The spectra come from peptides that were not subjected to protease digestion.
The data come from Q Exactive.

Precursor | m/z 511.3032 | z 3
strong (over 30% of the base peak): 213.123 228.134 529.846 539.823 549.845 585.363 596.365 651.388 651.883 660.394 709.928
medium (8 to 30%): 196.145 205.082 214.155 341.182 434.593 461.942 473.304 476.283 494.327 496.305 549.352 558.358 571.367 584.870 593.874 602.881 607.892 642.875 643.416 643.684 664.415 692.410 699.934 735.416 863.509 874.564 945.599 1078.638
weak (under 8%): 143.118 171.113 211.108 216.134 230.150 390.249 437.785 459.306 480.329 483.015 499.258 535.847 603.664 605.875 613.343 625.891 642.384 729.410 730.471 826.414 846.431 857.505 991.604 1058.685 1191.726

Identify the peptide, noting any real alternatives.
(+42.01)-AVQISKKRKFVAD
Confidence: 0.99
Also possible: -

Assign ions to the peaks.
internal VA-CO: 143.118
internal VA: 171.113
y2+: 205.082
b2+: 213.123
internal SK: 216.134
internal VQ: 228.134
b3+: 341.182
y8++: 496.305
y9++: 539.823
y10++: 596.365
b10-H2O++: 605.875
b6-H2O+: 651.388
y11-NH3++: 651.883
y11++: 660.394
b11++: 664.415
b12++: 699.934
y12++: 709.928
y6+: 735.416
y7+: 863.509
y8+: 991.604
y9+: 1078.638
y10+: 1191.726

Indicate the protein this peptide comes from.
Small ribosomal subunit protein uS3 (Rps3, P62908, Mus musculus), residues 2 to 14.